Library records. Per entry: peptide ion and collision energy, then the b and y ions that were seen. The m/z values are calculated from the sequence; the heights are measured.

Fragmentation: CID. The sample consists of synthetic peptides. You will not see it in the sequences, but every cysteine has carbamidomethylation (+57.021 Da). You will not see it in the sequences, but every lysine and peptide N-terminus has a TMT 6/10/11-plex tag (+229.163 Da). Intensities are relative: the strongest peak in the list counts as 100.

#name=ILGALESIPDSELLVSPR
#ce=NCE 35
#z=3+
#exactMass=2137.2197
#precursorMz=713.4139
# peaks
m=272.172 i=20 = y2, m=343.254 i=7 = b1, m=359.204 i=98 = y3, m=456.338 i=2 = b2
m=458.272 i=24 = y4, m=513.360 i=4 = b3, m=556.801 i=96 = y10^2+, m=571.356 i=17 = y5
m=584.397 i=26 = b4, m=613.343 i=2 = y11^2+, m=656.859 i=13 = y12^2+, m=684.440 i=15 = y6
m=697.481 i=50 = b5, m=813.483 i=4 = y7, m=826.524 i=15 = b6, m=841.952 i=43 = y16^2+
m=898.494 i=7 = y17^2+, m=900.515 i=2 = y8, m=913.556 i=17 = b7, m=1015.542 i=2 = y9
m=1026.640 i=72 = b8, m=1112.595 i=100 = y10
END

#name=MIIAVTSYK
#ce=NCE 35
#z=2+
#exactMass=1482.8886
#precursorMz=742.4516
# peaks
m=361.211 i=58 = b1, m=376.276 i=26 = y1, m=474.295 i=86 = b2, m=539.339 i=30 = y2
m=587.379 i=81 = b3, m=626.371 i=42 = y3, m=658.416 i=96 = b4, m=727.419 i=100 = y4
m=757.484 i=51 = b5, m=826.487 i=59 = y5, m=858.532 i=23 = b6, m=897.524 i=95 = y6
m=945.564 i=8 = b7, m=1010.608 i=74 = y7, m=1108.627 i=1 = b8, m=1123.692 i=41 = y8
END

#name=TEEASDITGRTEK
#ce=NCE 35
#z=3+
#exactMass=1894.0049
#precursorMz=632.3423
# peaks
m=331.218 i=2 = b1, m=376.276 i=6 = y1, m=410.248 i=2 = y5^2+, m=460.260 i=5 = b2
m=460.772 i=2 = y6^2+, m=505.318 i=3 = y2, m=517.314 i=100 = y7^2+, m=574.827 i=2 = y8^2+
m=589.303 i=7 = b3, m=606.366 i=9 = y3, m=618.343 i=16 = y9^2+, m=645.330 i=6 = b10^2+
m=653.862 i=10 = y10^2+, m=660.340 i=2 = b4, m=718.383 i=8 = y11^2+, m=747.372 i=2 = b5
m=760.375 i=5 = b12^2+, m=782.904 i=5 = y12^2+, m=862.399 i=44 = b6, m=975.483 i=3 = b7
END

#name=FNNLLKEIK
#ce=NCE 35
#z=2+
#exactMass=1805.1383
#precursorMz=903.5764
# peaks
m=376.276 i=100 = y1, m=377.239 i=28 = b1, m=488.334 i=14 = y4^2+, m=489.360 i=80 = y2
m=491.282 i=28 = b2, m=544.876 i=11 = y5^2+, m=594.879 i=15 = b6^2+, m=601.418 i=31 = y6^2+
m=605.324 i=48 = b3, m=618.402 i=51 = y3, m=658.439 i=29 = y7^2+, m=659.400 i=74 = b7^2+
m=715.942 i=97 = b8^2+, m=718.409 i=42 = b4, m=831.493 i=72 = b5, m=975.660 i=67 = y4
m=1088.744 i=54 = y5, m=1188.750 i=45 = b6, m=1201.828 i=23 = y6, m=1315.871 i=32 = y7
m=1317.793 i=98 = b7, m=1429.914 i=49 = y8, m=1430.877 i=89 = b8
END

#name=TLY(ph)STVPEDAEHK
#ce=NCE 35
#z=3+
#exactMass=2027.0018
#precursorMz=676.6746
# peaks
m=257.171 i=18 = y2^2+, m=321.692 i=1 = y3^2+, m=331.218 i=3 = b1, m=357.211 i=24 = y4^2+
m=376.276 i=31 = y1, m=414.724 i=28 = y5^2+, m=444.302 i=3 = b2, m=479.246 i=3 = y6^2+
m=513.335 i=39 = y2, m=527.772 i=100 = y7^2+, m=577.306 i=7 = y8^2+, m=627.830 i=4 = y9^2+
m=642.377 i=12 = y3, m=671.346 i=87 = y10^2+, m=687.332 i=3 = b3, m=713.414 i=7 = y4
m=774.364 i=1 = b4, m=826.874 i=9 = b12^2+, m=828.441 i=7 = y5, m=849.403 i=3 = y12^2+
m=875.411 i=6 = b5, m=957.484 i=43 = y6, m=974.480 i=31 = b6, m=1054.537 i=22 = y7
m=1200.575 i=3 = b8, m=1315.602 i=3 = b9, m=1515.682 i=1 = b11
END

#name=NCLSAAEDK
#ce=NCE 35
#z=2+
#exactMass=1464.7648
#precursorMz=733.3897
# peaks
m=344.213 i=8 = b1, m=376.276 i=81 = y1, m=491.303 i=18 = y2, m=504.244 i=21 = b2
m=617.328 i=21 = b3, m=620.345 i=13 = y3, m=691.382 i=20 = y4, m=704.360 i=19 = b4
m=762.419 i=16 = y5, m=775.397 i=17 = b5, m=846.434 i=16 = b6, m=849.452 i=34 = y6
m=962.536 i=17 = y7, m=975.477 i=25 = b7, m=1090.504 i=100 = b8, m=1122.566 i=16 = y8
END

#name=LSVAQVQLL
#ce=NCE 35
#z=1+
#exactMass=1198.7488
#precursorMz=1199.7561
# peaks
m=343.254 i=2 = b1, m=430.286 i=8 = b2, m=529.355 i=19 = b3, m=600.392 i=27 = b4
m=728.450 i=81 = b5, m=827.519 i=86 = b6, m=857.509 i=1 = y8, m=955.577 i=98 = b7
m=1068.661 i=100 = b8
END

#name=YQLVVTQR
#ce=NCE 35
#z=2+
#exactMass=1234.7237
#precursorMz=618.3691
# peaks
m=175.119 i=4 = y1, m=252.150 i=3 = y4^2+, m=303.178 i=4 = y2, m=393.234 i=36 = b1
m=404.225 i=11 = y3, m=503.294 i=20 = y4, m=521.292 i=49 = b2, m=602.362 i=25 = y5
m=634.376 i=59 = b3, m=715.446 i=33 = y6, m=733.445 i=100 = b4, m=832.513 i=85 = b5
m=843.505 i=59 = y7, m=933.561 i=24 = b6, m=1061.619 i=17 = b7
END

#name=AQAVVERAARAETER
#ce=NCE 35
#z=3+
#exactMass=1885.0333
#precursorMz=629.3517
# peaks
m=301.207 i=2 = b1, m=405.209 i=7 = y3, m=429.266 i=3 = b2, m=452.236 i=4 = y8^2+
m=492.295 i=6 = b7^2+, m=500.303 i=8 = b3, m=527.814 i=3 = b8^2+, m=530.286 i=10 = y9^2+
m=534.252 i=4 = y4, m=563.333 i=2 = b9^2+, m=594.808 i=5 = y10^2+, m=599.371 i=8 = b4
m=605.289 i=6 = y5, m=641.383 i=5 = b10^2+, m=676.902 i=5 = b11^2+, m=693.876 i=2 = y12^2+
m=698.440 i=5 = b5, m=729.395 i=2 = y13^2+, m=741.423 i=19 = b12^2+, m=761.390 i=3 = y6
m=791.947 i=7 = b13^2+, m=793.424 i=3 = y14^2+, m=827.482 i=17 = b6, m=832.427 i=1 = y7
m=856.468 i=100 = b14^2+, m=903.464 i=2 = y8, m=983.584 i=1 = b7
END

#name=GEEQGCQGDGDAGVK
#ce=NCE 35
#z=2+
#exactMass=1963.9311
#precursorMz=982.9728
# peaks
m=376.276 i=18 = y1, m=416.234 i=7 = b2, m=474.253 i=23 = y8^2+, m=475.344 i=7 = y2
m=532.366 i=11 = y3, m=545.277 i=15 = b3, m=603.403 i=85 = y4, m=673.335 i=9 = b4
m=718.430 i=5 = y5, m=730.357 i=6 = b5, m=775.451 i=86 = y6, m=890.388 i=8 = b6
m=947.500 i=17 = y8, m=1018.446 i=13 = b7, m=1075.468 i=6 = b8, m=1190.495 i=100 = b9
m=1235.589 i=3 = y10, m=1247.516 i=4 = b10, m=1292.610 i=9 = y11, m=1362.543 i=78 = b11
m=1420.669 i=4 = y12, m=1433.580 i=7 = b12, m=1490.602 i=5 = b13, m=1549.711 i=2 = y13
m=1589.670 i=13 = b14
END

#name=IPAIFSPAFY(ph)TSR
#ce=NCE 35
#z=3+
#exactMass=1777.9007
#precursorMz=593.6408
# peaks
m=175.119 i=2 = y1, m=262.151 i=3 = y2, m=303.618 i=1 = y4^2+, m=343.254 i=5 = b1
m=363.199 i=5 = y3, m=377.152 i=14 = y5^2+, m=412.671 i=2 = y6^2+, m=440.307 i=5 = b2
m=461.197 i=67 = y7^2+, m=504.713 i=39 = y8^2+, m=511.344 i=17 = b3, m=578.247 i=100 = y9^2+
m=606.228 i=9 = y4, m=624.428 i=33 = b4, m=634.789 i=2 = y10^2+, m=670.308 i=3 = y11^2+
m=753.297 i=17 = y5, m=771.497 i=27 = b5, m=824.334 i=15 = y6, m=858.529 i=36 = b6
m=921.387 i=23 = y7, m=1008.419 i=4 = y8, m=1026.619 i=2 = b8
END

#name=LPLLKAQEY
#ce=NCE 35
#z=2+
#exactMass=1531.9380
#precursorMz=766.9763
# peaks
m=343.254 i=39 = b1, m=440.307 i=2 = b2, m=512.370 i=12 = b5^2+, m=547.889 i=6 = b6^2+
m=553.391 i=4 = b3, m=595.853 i=9 = y8^2+, m=611.918 i=16 = b7^2+, m=666.475 i=7 = b4
m=676.439 i=39 = b8^2+, m=867.477 i=11 = y5, m=980.561 i=7 = y6, m=1023.733 i=2 = b5
m=1093.646 i=2 = y7, m=1094.770 i=3 = b6, m=1190.698 i=100 = y8
END